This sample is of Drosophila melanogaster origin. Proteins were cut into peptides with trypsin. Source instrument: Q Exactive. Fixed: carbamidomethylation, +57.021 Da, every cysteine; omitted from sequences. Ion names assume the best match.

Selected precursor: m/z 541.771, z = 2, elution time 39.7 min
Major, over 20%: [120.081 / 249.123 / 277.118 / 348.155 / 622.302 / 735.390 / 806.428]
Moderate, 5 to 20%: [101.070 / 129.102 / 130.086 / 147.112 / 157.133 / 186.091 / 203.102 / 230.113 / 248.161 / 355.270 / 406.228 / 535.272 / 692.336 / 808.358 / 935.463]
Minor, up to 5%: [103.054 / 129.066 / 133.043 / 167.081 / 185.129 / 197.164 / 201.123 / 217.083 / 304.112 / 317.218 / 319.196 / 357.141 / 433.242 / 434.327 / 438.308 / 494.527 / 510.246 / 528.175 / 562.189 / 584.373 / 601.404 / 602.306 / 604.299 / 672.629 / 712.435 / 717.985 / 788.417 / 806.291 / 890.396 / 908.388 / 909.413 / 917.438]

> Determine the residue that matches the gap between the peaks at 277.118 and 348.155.
Observed difference: 71.037. Matching residue: alanine (A). Residue mass: 71.037.

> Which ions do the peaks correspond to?
* 147.11 = y1 +K
* 248.16 = y2 +T
* 319.20 = y3 +A
* 406.23 = y4 +S
* 535.27 = y5 +E
* 622.30 = y6 +S
* 735.39 = y7 +I
* 806.43 = y8 +A
* 935.46 = y9 +E
* 277.12 = b2 +FE
* 348.16 = b3 +A
* 129.10 = y1-H2O
* 130.09 = y1-NH3
* 604.30 = y6-H2O
* 788.42 = y8-H2O
* 249.12 = a2
* 157.13 = AI-CO internal
* 185.13 = AI internal
* 201.12 = IS internal
* 217.08 = SE internal
* 304.11 = SES internal
* 120.08 = imm(F)

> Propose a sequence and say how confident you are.
FEAISESATK (prob. 99%)
Likely also present: KLLTQQTDSCQAVK (3+), giving y3 317.22, b3 355.27, b5 584.37, y6 692.34, b6 712.44